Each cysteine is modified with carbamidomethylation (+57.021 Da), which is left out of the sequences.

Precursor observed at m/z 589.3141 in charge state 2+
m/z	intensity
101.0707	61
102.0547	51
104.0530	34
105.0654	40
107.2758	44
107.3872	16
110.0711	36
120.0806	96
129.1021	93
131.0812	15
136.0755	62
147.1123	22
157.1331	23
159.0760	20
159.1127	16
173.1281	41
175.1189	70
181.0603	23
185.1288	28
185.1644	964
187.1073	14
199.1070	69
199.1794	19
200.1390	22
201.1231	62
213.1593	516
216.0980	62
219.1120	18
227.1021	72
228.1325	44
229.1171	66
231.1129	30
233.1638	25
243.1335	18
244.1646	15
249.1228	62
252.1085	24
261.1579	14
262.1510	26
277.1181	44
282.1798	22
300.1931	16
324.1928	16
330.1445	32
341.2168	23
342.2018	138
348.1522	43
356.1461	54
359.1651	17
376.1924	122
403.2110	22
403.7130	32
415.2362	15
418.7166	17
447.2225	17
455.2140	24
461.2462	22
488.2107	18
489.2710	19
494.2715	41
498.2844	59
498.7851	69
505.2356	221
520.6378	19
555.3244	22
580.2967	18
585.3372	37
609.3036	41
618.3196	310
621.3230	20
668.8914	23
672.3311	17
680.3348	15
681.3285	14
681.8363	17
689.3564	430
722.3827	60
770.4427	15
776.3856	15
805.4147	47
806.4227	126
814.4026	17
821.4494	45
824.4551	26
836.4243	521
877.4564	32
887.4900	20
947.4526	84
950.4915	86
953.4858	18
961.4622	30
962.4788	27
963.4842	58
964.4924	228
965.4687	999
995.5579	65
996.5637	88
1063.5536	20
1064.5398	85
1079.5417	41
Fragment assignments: 175.1189: y(1), 262.1510: y(2), 376.1924: y(3), 505.2356: y(4), 618.3196: y(5), 689.3564: y(6), 836.4243: y(7), 418.7166: y(7)++, 965.4687: y(8), 1064.5398: y(9), 213.1593: b(2), 342.2018: b(3), 489.2710: b(4), 359.1651: y(3)-NH3, 488.2107: y(4)-NH3, 672.3311: y(6)-NH3, 947.4526: y(8)-H2O, 324.1928: b(3)-H2O, 185.1644: a(2), 157.1331: int AL-CO, 185.1288: int AL, 201.1231: int VE-CO, 219.1120: int FA, 229.1171: int VE, 243.1335: int LE, 249.1228: int EF-CO, 277.1181: int EF, 330.1445: int EFA-H2O, 348.1522: int EFA, 447.2225: int VEFA, 102.0547: Imm-E, 120.0806: Imm-F
Potential peptides:
* LVEFALENSR: 0.99
Modifications: none
Molecular formula: C52H84N14O17
Explained intensity: 66%
Backbone bonds with an ion: 9 of 9
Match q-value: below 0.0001
Protein: RagB/SusD family nutrient uptake outer membrane protein (DWX27_02180, A0A3E4KPR3)
Position in protein: 452-461
Stretches of unproven order: none

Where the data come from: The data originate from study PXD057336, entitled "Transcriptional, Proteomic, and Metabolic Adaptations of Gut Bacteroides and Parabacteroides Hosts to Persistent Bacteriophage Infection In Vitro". The digestion used trypsin. How were the spectra acquired? On Orbitrap Exploris 480, using HCD.